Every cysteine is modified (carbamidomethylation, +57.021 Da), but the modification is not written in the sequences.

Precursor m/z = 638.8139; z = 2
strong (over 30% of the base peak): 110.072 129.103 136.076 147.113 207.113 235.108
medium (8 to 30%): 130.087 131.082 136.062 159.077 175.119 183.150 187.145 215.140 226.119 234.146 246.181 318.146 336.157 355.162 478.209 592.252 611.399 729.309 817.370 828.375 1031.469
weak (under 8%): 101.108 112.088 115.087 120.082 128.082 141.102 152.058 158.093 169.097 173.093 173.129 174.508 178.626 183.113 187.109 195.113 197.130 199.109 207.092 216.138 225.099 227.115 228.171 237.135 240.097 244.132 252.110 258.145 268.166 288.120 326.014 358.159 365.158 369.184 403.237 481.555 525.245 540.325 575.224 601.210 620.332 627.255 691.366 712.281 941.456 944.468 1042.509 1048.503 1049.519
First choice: YATLVHNCGNK - 90%
Modified residues: only the fixed ones | Monoisotopic mass: 1275.6030 Da | Intensity explained: 64% | Backbone bonds with an ion: 7 of 10 | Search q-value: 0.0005 | Protein: Dipeptidase (NCU09538, Q7S2C3) | Position in protein: 223-233 | Precursor neutral mass: 1275.613 Da | Order taken from the database: Y1-A2, C8-N10
Assigned peaks: immonium K = 101.108; immonium H = 110.072; y1-H2O = 129.103; y1-NH3 = 130.087; immonium Y = 136.076; y1 = 147.113; internal AT = 173.093; internal TL-CO = 187.145; internal TL-H2O = 197.130; a2 = 207.113; internal TL = 215.140; b2 = 235.108; internal VH = 237.135; y2-NH3 = 244.132; internal HN = 252.110; y5-NH3++ = 288.120; b3-H2O = 318.146; b3 = 336.157; y6++ = 365.158; y4 = 478.209; y5-NH3 = 575.224; y5 = 592.252; y6-NH3 = 712.281; y6 = 729.309; y7 = 828.375; y8 = 941.456; y9 = 1042.509

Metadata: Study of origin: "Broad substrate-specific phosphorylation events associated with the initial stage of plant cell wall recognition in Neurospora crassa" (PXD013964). The sample comes from Neurospora crassa. Conditions of this sample: strain: FGSC 2489; genotype: wild type; medium: Vogel's salts, pre-grown on 2% sucrose; treatment: D-xylose; dose: 2 mM; time: 2 minute. Protease for the digest: trypsin. The instrument in this experiment was Q Exactive.